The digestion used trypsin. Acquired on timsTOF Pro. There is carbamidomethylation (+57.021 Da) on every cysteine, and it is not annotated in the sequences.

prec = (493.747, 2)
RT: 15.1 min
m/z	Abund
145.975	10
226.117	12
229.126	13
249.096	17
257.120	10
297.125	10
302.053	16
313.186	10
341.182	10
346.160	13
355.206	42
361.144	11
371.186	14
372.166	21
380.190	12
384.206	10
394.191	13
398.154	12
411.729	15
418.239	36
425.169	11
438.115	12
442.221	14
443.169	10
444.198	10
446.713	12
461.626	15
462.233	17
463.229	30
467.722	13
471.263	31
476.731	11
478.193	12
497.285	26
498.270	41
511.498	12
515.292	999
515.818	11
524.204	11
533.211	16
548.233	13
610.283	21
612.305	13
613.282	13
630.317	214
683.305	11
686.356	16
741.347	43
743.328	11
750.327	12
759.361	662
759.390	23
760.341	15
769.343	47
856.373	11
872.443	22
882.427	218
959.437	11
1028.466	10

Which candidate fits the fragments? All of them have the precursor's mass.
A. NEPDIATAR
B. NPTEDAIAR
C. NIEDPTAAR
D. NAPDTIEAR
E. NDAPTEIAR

C: NIEDPTAAR. Series b and y, matched ions: 3 for A, 2 for B, 6 for C, 3 for D and 2 for E.

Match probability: 0.99
Marked peaks:
- 229.13: y2-NH3
- 341.18: internal PTAA
- 418.24: y4
- 497.29: y5-H2O
- 498.27: y5-NH3
- 515.29: y5
- 612.31: y6-H2O
- 630.32: y6
- 741.35: b7
- 759.36: y7
- 872.44: y8